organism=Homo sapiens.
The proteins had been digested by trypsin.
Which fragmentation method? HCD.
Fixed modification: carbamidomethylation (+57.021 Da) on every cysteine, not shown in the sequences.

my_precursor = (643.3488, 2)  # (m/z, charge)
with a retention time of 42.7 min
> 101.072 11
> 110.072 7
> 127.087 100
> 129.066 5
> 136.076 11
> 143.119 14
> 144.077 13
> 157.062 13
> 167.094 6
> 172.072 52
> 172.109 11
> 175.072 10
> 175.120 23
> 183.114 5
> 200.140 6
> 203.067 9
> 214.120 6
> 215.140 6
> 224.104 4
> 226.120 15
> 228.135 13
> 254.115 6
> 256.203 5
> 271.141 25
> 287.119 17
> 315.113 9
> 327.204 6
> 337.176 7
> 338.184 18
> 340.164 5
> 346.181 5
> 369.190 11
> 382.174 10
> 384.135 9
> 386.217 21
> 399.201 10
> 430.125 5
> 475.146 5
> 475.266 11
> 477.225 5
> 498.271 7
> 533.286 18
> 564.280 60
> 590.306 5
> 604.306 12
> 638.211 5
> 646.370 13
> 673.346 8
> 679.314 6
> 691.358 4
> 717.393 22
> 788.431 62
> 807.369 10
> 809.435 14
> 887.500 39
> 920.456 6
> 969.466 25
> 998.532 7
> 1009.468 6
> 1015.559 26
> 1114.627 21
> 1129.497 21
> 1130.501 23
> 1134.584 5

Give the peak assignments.
- y1, 175.12
- y4, 475.27
- y5, 604.31
- y6, 717.39
- y7, 788.43
- y8, 887.50
- y9, 1015.56
- y10, 1114.63
- b1, 172.07
- b2, 271.14
- b3, 399.20
- b4, 498.27
- y9-NH3, 998.53
- b2-NH3, 254.12
- b3-NH3, 382.17
- a1, 144.08
- internal VQV, 327.20
- immonium Q, 101.07

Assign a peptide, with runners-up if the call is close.
(carb)-QVQVALETAQR (confidence 99%)

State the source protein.
Plectin (PLEC, Q15149), residues 1699 to 1709.

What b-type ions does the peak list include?
b1, b2, b3 and b4.

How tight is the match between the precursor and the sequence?
We calculate m/z 643.3466, so the error is +3.4 ppm.